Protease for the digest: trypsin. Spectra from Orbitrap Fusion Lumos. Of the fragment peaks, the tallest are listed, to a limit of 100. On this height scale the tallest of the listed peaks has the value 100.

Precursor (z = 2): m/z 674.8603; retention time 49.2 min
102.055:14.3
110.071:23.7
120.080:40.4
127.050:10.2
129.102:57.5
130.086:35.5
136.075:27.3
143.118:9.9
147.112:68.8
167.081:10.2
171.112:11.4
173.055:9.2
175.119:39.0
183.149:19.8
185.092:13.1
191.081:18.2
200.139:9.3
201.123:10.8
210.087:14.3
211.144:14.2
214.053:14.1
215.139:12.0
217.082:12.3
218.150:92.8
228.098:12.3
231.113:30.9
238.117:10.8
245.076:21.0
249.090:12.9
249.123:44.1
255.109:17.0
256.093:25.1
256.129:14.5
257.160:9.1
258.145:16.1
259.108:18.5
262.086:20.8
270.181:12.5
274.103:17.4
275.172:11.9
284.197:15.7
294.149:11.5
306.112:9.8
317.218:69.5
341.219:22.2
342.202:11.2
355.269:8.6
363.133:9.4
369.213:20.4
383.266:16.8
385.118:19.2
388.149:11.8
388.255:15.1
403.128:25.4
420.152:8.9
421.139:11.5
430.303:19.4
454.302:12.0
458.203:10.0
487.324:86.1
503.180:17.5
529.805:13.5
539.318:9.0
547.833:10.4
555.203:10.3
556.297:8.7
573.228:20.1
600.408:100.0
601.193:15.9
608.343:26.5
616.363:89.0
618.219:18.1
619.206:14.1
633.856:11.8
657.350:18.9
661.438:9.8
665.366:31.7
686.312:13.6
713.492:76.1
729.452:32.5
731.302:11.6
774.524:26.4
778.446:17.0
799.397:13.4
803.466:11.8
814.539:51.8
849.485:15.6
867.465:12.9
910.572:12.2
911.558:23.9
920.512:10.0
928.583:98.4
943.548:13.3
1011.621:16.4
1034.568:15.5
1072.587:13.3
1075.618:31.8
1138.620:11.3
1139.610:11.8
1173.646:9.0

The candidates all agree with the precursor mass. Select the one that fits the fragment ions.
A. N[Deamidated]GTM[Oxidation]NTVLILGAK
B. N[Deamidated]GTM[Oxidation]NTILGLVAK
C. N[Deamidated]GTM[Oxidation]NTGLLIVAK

Answer: B (N[Deamidated]GTM[Oxidation]NTILGLVAK). b and y ions matched in the spectrum: 11 for A, 13 for B and 11 for C.

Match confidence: 0.98
Marked peaks: y1-H2O = 129.102; y1-NH3 = 130.086; int(LG-CO) = 143.118; y1 = 147.112; int(LG) = 171.112; b2 = 173.055; y2-H2O = 200.139; y2-NH3 = 201.123; int(TI) = 215.139; y2 = 218.150; int(TM[Oxidation]) = 249.090; b3-H2O = 256.093; int(M[Oxidation]N) = 262.086; int(GLV) = 270.181; b3 = 274.103; int(ILG) = 284.197; int(GTM[Oxidation]) = 306.112; y3 = 317.218; int(GLVA) = 341.219; int(TM[Oxidation]N) = 363.133; int(LGLV) = 383.266; b4-H2O = 403.128; int(GTM[Oxidation]N) = 420.152; b4 = 421.139; y4 = 430.303; y5 = 487.324; y6 = 600.408; y12-H2O++ = 608.343; b6-H2O = 618.219; b6-NH3 = 619.206; y7 = 713.492; b7-H2O = 731.302; y8 = 814.539; y9-H2O = 910.572; y9-NH3 = 911.558; y9 = 928.583; y10-CH4SO = 1011.621; y10 = 1075.618